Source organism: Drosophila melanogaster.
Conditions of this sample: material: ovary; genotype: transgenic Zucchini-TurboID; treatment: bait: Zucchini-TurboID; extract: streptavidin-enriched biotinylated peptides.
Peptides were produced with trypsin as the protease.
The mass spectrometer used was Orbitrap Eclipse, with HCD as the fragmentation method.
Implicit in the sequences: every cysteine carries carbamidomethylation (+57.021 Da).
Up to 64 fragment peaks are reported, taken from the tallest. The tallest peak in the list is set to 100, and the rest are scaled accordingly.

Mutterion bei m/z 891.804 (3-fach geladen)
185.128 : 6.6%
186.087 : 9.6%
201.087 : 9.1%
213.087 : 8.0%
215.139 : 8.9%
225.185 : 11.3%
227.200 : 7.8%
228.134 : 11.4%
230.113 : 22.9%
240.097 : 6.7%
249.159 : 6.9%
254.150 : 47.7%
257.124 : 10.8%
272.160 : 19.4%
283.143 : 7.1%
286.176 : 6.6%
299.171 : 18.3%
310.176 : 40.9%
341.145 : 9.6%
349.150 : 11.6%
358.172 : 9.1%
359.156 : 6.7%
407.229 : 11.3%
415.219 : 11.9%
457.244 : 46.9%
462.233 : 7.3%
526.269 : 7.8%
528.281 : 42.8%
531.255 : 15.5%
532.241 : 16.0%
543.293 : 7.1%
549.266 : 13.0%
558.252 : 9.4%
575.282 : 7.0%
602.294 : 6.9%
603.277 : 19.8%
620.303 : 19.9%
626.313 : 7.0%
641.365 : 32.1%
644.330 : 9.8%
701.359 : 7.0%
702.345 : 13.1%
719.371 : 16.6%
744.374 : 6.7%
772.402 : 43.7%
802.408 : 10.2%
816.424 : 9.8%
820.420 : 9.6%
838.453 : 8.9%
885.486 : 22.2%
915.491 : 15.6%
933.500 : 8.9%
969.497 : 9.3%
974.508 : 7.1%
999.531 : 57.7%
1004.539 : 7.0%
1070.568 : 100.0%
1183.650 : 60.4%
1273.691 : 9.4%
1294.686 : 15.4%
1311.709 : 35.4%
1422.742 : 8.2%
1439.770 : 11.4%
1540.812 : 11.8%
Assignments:
| m/z | ion |
|---|---|
| 310.18 | y2 |
| 457.24 | y3 |
| 528.28 | y4 |
| 641.37 | y5 |
| 772.40 | y6 |
| 885.49 | y7 |
| 999.53 | y8 |
| 1070.57 | y9 |
| 1183.65 | y10 |
| 1311.71 | y11 |
| 1439.77 | y12 |
| 1540.81 | y13 |
| 272.16 | b3 |
| 549.27 | b5 |
| 620.30 | b6 |
| 719.37 | b7 |
| 820.42 | b8 |
| 933.50 | b9 |
| 1004.54 | b10 |
| 1294.69 | y11-17 |
| 1422.74 | y12-17 |
| 969.50 | y17-17^2 |
| 254.15 | b3-18 |
| 531.26 | b5-18 |
| 532.24 | b5-17 |
| 602.29 | b6-18 |
| 603.28 | b6-17 |
| 701.36 | b7-18 |
| 702.35 | b7-17 |
| 802.41 | b8-18 |
| 915.49 | b9-18 |
| 185.13 | int LA |
| 186.09 | int NA |
| 201.09 | int AE |
| 215.14 | int TL |
| 228.13 | int NL |
| 230.11 | int TQ |
| 257.12 | int QQ |
| 286.18 | int TLA |
| 299.17 | int LAN |
| 341.15 | int ETQ-18 |
| 349.15 | int YNA |
| 358.17 | int TQQ |
| 359.16 | int ETQ |
| 415.22 | int TLAE |
| 462.23 | int LYNA |
First choice: ASLYNAVTLAETQQLANLMLAFYK
Estimated confidence: 99%
Also possible: -
Modifications: none | Chemical formula: C122H193N29O36S | Theoretical neutral mass: 2672.3884 Da | Intensity explained: 86% | Bond coverage: 19 of 23 | Neutral mass: 2672.390 Da | Residues the ladder does not order: A1-L3, Y4-N5, Y23-K24